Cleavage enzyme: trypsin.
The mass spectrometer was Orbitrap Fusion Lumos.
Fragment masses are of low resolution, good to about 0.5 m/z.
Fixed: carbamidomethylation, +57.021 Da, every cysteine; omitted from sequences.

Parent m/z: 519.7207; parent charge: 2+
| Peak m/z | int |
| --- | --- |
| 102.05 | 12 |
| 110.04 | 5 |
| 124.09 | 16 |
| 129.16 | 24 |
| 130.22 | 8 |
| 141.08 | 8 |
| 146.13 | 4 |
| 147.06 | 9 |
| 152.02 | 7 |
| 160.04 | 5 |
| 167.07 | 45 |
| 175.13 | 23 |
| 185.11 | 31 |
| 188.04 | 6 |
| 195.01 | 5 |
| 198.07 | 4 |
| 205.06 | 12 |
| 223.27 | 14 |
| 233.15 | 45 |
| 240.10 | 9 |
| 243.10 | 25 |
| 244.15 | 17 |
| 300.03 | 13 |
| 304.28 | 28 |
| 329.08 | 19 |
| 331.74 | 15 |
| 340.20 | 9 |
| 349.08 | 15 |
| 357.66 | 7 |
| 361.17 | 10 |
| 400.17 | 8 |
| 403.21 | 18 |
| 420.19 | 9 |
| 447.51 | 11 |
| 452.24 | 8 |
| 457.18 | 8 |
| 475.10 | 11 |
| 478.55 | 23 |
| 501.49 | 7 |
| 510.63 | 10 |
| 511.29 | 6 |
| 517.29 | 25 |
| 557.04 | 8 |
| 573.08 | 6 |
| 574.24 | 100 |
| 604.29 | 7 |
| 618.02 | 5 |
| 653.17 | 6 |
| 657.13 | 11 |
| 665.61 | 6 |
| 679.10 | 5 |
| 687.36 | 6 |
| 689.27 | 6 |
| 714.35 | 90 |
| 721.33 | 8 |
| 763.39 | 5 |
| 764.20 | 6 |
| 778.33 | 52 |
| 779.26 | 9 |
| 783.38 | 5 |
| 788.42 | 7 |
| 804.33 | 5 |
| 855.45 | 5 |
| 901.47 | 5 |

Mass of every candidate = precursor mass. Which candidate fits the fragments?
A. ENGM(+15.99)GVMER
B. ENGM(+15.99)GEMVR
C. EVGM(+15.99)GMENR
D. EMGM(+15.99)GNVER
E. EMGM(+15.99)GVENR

Answer D: EMGM(+15.99)GNVER. Number of matched b and y ions: 4 for A, 2 for B, 1 for C, 8 for D and 6 for E.

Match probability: 99%
Annotated peaks: 175.13 (y1); 304.28 (y2); 403.21 (y3); 517.29 (y4); 574.24 (y5); 721.33 (y6); 361.17 (y6²⁺); 778.33 (y7); 243.10 (b2-H2O); 300.03 (b3-H2O); 102.05 (a1); 233.15 (a2); 510.63 (precursor-H2O²⁺); 779.26 (y7 isotope)